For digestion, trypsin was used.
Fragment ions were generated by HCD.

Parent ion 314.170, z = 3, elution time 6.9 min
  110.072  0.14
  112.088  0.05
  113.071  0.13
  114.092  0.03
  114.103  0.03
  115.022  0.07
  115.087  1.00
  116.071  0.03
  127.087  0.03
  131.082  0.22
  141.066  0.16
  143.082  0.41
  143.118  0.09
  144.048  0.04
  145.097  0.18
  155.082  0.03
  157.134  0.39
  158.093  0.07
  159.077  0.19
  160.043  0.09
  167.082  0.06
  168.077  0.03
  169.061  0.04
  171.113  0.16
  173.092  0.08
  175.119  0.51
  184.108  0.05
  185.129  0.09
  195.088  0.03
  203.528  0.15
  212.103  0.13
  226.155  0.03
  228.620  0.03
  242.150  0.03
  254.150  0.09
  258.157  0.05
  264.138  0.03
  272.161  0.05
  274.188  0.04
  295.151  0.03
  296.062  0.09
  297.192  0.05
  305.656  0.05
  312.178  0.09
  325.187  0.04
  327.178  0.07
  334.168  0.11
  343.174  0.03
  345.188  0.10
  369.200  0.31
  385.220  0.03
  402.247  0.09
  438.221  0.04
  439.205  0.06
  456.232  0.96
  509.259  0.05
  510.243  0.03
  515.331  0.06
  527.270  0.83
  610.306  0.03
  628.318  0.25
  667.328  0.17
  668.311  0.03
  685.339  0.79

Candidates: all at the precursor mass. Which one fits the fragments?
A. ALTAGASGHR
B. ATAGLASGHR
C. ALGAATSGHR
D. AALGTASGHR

Answer: D
How many b and y ions match? 8 for A, 8 for B, 8 for C and 11 for D.

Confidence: 99%
Identified fragments:
175.119,y1
312.178,y2
369.200,y3
456.232,y4
228.620,y4++
527.270,y5
264.138,y5++
628.318,y6
685.339,y7
343.174,y7++
143.082,b2
158.093,y1-NH3
295.151,y2-NH3
438.221,y4-H2O
439.205,y4-NH3
509.259,y5-H2O
510.243,y5-NH3
610.306,y6-H2O
305.656,y6-H2O++
667.328,y7-H2O
668.311,y7-NH3
334.168,y7-H2O++
115.087,a2
131.082,GT-CO internal
141.066,GT-H2O internal
143.118,LG-CO internal
145.097,TA-CO internal
155.082,TA-H2O internal
157.134,AL-CO internal
159.077,GT internal
171.113,LG internal
173.092,TA internal
185.129,AL internal
195.088,GH internal
242.150,ALG internal
254.150,LGT-H2O internal
272.161,LGT internal
110.072,imm. H
112.088,imm. R-NH3